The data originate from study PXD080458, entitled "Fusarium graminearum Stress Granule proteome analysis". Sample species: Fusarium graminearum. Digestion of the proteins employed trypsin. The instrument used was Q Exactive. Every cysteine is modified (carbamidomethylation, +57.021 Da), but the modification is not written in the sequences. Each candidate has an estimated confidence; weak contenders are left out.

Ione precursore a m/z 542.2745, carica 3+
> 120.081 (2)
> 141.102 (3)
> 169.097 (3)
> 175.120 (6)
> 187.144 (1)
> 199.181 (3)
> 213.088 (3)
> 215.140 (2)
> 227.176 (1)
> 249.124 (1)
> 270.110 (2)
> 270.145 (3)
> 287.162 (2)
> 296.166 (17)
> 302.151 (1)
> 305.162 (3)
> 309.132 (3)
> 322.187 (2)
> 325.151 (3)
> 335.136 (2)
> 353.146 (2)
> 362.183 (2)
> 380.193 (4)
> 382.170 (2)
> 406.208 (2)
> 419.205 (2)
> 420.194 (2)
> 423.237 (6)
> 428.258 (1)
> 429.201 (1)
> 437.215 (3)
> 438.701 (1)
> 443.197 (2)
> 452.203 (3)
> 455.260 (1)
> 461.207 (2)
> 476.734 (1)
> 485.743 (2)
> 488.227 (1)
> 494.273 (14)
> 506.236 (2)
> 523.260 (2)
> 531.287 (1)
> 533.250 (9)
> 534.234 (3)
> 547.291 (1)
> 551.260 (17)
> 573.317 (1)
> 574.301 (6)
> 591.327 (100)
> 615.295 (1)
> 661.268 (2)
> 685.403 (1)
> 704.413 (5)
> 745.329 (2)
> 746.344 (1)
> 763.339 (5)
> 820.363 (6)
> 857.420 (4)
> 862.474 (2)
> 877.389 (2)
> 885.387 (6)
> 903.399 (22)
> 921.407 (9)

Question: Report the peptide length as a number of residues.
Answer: Its length is 15 residues.

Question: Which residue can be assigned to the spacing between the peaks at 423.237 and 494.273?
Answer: Measured gap 71.036 versus residue mass 71.037: a match to alanine (A).

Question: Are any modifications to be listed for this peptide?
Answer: None.

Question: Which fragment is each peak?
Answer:
175.120 → y1
322.187 → y2
423.237 → y3
494.273 → y4
591.327 → y5
296.166 → y5++
704.413 → y6
862.474 → y8
380.193 → b3
437.215 → b4
551.260 → b5
763.339 → b7
382.170 → b7++
820.363 → b8
921.407 → b9
461.207 → b9++
305.162 → y2-NH3
406.208 → y3-NH3
573.317 → y5-H2O
574.301 → y5-NH3
287.162 → y5-H2O++
362.183 → b3-H2O
419.205 → b4-H2O
533.250 → b5-H2O
534.234 → b5-NH3
745.329 → b7-H2O
903.399 → b9-H2O
452.203 → b9-H2O++
215.140 → a2
523.260 → a5
141.102 → internal PA-CO
169.097 → internal PA
213.088 → internal PD
249.124 → internal TF
270.110 → internal PDG
270.145 → internal PAT
309.132 → internal HGN
120.081 → F immonium

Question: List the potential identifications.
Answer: {"ELHGNPDGTIPATFR": 0.99}

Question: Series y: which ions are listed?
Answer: y1, y2, y3, y4, y5, y6 and y8.